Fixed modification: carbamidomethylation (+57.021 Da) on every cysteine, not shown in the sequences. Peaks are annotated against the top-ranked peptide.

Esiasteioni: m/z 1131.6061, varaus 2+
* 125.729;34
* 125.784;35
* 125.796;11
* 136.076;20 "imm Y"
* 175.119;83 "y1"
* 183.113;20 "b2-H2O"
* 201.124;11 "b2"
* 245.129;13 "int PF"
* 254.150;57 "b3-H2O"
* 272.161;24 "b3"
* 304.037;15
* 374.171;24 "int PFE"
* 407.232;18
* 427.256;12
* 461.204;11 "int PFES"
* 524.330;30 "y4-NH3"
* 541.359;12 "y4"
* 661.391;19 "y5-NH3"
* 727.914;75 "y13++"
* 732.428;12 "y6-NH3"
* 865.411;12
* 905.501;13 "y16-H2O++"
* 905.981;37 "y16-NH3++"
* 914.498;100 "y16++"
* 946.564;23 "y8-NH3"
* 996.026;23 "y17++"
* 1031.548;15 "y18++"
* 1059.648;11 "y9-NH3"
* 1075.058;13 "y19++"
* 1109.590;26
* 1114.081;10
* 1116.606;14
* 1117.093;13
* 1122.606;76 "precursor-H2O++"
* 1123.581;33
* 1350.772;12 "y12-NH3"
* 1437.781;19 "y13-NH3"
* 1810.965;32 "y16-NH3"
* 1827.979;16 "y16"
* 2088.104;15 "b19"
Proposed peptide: ISAYPFESGYAITLAHPLRR (90%)
Modified residues: none
Molecular formula: C105H160N28O28
Monoisotopic mass: 2261.1957 Da
Share of listed intensity explained: 78%
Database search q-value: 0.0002
Protein: DNA-directed RNA polymerase subunit alpha (rpoA, A0AAI8QGM9)
Residues: 26-45

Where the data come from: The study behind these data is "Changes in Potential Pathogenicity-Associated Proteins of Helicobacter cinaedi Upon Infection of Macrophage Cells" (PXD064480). Sample origin: Helicobacter cinaedi CCUG 18818 = ATCC BAA-847. Proteome of Helicobacter cinaedi strain BAA-847 was profiled under standard culture conditions and after 24 h infection of M1-type macrophages derived from donor blood, to find proteins linked to pathogenicity and foam cell formation. Recorded for this sample: strain: ATCC BAA-847. Cleavage enzyme: trypsin. Acquired on Q Exactive HF.